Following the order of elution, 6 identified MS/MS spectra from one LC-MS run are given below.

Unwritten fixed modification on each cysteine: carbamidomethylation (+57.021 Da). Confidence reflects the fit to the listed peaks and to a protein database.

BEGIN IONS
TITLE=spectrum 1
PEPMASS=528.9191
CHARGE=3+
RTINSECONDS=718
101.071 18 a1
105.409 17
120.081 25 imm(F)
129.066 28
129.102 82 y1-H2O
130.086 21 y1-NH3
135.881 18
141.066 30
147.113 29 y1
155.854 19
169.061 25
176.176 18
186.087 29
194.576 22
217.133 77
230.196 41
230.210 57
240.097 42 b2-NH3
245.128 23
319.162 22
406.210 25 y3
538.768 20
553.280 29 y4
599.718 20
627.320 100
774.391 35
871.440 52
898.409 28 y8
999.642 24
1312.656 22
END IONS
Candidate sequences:
- QQTNSKGSSNFCVK [strong]
Monoisotopic mass: 1583.7362 Da | Cleavages seen: 4 of 13 | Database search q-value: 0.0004 | From protein: S-adenosylhomocysteine hydrolase-like protein 1 (AHCYL1, O43865) | Position in protein: 95-108 | Order not shown by the fragments: Q1-K6, G7-N10, C12-V13

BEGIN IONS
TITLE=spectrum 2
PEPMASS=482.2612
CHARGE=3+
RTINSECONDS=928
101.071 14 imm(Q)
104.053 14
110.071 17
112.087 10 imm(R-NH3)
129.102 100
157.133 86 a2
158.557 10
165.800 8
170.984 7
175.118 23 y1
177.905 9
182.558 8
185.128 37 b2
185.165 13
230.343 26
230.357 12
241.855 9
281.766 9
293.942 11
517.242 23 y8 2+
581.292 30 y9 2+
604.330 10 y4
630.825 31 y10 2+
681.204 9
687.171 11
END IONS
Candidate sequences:
- ALVKEQGDRICR [strong]
Monoisotopic mass: 1443.7616 Da | Cleavages seen: 5 of 11 | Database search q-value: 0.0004 | From protein: Coronin-1B (CORO1B, Q9BR76) | Position in protein: 465-476 | Order not shown by the fragments: A1-L2, E5-D8, R9-C11

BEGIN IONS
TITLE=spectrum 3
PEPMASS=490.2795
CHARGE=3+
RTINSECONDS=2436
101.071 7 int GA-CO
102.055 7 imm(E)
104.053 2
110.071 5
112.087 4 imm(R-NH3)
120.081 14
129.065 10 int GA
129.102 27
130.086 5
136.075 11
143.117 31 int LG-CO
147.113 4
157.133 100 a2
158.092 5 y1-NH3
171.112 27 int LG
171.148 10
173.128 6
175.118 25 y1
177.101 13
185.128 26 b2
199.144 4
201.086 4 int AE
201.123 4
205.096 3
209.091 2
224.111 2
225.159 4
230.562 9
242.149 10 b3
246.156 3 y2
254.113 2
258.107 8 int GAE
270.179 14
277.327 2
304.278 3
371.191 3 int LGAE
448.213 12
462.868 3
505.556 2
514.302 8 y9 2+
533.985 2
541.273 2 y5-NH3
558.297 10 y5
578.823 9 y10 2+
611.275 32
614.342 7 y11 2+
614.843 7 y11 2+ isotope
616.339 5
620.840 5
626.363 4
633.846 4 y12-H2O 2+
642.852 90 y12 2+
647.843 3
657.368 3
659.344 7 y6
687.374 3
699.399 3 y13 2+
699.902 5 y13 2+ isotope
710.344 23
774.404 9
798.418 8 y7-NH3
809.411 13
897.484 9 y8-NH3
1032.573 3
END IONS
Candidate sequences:
- ALGAEIVRTPTNAR [very strong]
Monoisotopic mass: 1467.8158 Da | Cleavages seen: 9 of 13 | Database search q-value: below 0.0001 | From protein: Cystathionine beta-synthase (CBS, P35520) | Position in protein: 183-196 | Order not shown by the fragments: I6-R8, P10-N12

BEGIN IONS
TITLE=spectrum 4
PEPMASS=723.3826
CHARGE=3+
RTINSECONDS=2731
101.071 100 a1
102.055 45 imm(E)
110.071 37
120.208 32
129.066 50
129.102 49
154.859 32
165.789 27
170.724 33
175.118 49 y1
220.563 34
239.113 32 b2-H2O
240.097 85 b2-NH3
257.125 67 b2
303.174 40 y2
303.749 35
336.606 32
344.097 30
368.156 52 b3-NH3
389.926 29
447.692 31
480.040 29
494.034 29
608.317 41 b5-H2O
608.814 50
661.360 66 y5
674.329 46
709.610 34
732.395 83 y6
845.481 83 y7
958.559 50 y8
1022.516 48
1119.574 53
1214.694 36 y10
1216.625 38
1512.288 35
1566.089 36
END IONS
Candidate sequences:
- QQQQIEAQQQLLATKEQR [strong]
Monoisotopic mass: 2167.1345 Da | Cleavages seen: 8 of 17 | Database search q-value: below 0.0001 | From protein: Apoptosis-stimulating of p53 protein 2 (TP53BP2, Q13625) | Position in protein: 138-155 | Order not shown by the fragments: Q3-Q8, T14-E16

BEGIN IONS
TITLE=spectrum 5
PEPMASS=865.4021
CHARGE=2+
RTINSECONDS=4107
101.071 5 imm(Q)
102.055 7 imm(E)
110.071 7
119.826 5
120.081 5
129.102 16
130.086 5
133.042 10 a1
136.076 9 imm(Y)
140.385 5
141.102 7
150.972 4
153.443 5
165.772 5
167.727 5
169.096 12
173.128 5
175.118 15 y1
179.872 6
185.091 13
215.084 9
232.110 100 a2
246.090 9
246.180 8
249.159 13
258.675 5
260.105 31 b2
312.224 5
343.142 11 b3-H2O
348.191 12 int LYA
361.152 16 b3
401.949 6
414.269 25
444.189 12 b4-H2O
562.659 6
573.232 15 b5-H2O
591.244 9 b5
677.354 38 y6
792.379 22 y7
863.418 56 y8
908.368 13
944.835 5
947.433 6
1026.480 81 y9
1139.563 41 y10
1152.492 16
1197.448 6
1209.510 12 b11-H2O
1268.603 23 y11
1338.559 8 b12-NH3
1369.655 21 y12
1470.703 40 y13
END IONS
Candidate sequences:
- CVTTELYADSSQLSR [very strong]
Monoisotopic mass: 1728.7989 Da | Cleavages seen: 9 of 14 | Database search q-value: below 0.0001 | From protein: BCL-6 corepressor (BCOR, Q6W2J9) | Position in protein: 979-993 | Order not shown by the fragments: C1-V2, S10-S14

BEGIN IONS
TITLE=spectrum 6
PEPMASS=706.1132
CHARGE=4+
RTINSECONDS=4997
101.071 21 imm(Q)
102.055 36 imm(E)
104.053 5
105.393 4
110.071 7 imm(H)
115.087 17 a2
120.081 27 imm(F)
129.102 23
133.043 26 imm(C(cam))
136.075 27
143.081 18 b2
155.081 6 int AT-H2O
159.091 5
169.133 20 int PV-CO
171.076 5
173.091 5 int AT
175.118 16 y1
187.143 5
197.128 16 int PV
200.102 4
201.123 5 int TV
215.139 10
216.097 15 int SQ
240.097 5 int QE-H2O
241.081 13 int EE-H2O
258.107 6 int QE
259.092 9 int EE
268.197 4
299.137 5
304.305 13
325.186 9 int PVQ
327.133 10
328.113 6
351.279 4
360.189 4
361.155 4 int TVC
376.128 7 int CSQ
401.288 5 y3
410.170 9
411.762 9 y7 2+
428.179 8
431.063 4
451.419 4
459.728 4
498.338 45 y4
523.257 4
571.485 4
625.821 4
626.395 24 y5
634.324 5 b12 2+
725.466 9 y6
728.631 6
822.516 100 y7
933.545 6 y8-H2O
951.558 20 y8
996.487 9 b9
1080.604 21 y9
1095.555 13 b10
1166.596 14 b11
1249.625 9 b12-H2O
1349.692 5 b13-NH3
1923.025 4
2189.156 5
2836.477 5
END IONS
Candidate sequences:
- AAENNVFHLVATVCSQEEPVQPLLR [very strong]
Monoisotopic mass: 2820.4229 Da | Cleavages seen: 13 of 24 | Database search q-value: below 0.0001 | From protein: Probable RNA polymerase II nuclear localization protein SLC7A6OS (SLC7A6OS, Q96CW6) | Position in protein: 49-73 | Order not shown by the fragments: E3-L9, V13-Q16

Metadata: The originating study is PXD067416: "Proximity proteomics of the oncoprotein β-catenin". Organism of origin: Homo sapiens. The sample: strain: HEK293T; material: cells, streptavidin pull-down of biotinylated proteins; treatment: biotin; dose: 500 µM biotin; time: 3 h biotin labelling; medium: DMEM with 10% fetal bovine serum. Digest: trypsin. Instrument = LTQ Orbitrap Velos; fragmentation = HCD.